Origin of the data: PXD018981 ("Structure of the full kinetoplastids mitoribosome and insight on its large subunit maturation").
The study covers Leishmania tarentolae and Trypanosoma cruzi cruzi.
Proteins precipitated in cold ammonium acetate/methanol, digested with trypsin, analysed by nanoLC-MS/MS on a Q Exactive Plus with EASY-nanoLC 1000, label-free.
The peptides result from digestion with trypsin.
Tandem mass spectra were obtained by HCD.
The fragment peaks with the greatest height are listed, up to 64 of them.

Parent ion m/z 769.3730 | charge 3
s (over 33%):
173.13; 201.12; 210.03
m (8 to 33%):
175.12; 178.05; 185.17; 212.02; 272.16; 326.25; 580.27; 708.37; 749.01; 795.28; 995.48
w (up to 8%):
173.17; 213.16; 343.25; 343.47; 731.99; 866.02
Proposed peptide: SIANAYDRYSAVSEAKFEER
Chance of being right: 90%
Other candidates: nothing close
PTMs: none
Elemental formula: C100H152N28O35
Calculated monoisotopic mass: 2305.0975 Da
Share of listed intensity explained: 59%
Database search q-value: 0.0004
Neutral mass: 2305.097 Da
Fragment annotation: 175.12 y1 +R, 580.27 y4 +FEE, 708.37 y5 +K, 995.48 y8 +SEA, 201.12 b2 +SI, 272.16 b3 +A, 173.13 a2